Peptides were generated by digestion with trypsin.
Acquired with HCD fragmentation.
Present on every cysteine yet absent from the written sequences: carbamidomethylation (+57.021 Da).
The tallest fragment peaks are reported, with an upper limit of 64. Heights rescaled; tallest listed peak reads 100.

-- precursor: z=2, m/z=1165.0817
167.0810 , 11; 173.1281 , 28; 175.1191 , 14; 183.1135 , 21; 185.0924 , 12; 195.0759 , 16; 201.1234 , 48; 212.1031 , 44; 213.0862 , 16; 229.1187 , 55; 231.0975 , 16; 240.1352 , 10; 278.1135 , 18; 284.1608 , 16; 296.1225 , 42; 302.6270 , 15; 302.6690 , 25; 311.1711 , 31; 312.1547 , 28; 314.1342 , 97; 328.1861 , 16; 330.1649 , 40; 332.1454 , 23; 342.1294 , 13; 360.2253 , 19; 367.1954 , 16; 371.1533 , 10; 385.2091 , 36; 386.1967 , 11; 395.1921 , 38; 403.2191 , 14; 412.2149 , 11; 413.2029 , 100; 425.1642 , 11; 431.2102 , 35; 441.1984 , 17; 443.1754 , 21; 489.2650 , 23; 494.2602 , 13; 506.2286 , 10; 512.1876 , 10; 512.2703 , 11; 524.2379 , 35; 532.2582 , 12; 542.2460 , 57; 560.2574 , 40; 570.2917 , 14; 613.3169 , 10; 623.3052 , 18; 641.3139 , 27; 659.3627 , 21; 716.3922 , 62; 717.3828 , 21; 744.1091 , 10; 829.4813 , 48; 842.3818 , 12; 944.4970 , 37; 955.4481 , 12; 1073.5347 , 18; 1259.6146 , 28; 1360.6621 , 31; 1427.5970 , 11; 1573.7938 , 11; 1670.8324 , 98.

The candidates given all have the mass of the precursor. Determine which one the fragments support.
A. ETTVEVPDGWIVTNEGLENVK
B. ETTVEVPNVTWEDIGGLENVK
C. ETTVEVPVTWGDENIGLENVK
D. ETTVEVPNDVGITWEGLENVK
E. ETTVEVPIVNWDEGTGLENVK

B
Matched ions (b and y): 9 for A, 15 for B, 9 for C, 9 for D and 9 for E.

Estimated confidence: near certain, 99%
Fragment matches:
| m/z | ion |
|---|---|
| 173.1281 | int. TV-28 |
| 183.1135 | int. TV-18 |
| 201.1234 | int. TV |
| 212.1031 | int. PN |
| 213.0862 | b_2-18 |
| 229.1187 | int. VE |
| 231.0975 | b_2 |
| 311.1711 | int. VPN |
| 312.1547 | int. TVE-18 |
| 314.1342 | b_3-18 |
| 328.1861 | int. VEV |
| 330.1649 | int. TVE |
| 332.1454 | b_3 |
| 360.2253 | y_3 |
| 403.2191 | a_4 |
| 412.2149 | int. PNVT |
| 413.2029 | b_4-18 |
| 431.2102 | b_4 |
| 489.2650 | y_4 |
| 532.2582 | a_5 |
| 542.2460 | b_5-18 |
| 560.2574 | b_5 |
| 641.3139 | b_6-18 |
| 659.3627 | y_6 |
| 716.3922 | y_7 |
| 829.4813 | y_8 |
| 944.4970 | y_9 |
| 1073.5347 | y_10 |
| 1259.6146 | y_11 |
| 1360.6621 | y_12 |
| 1573.7938 | y_14 |
| 1670.8324 | y_15 |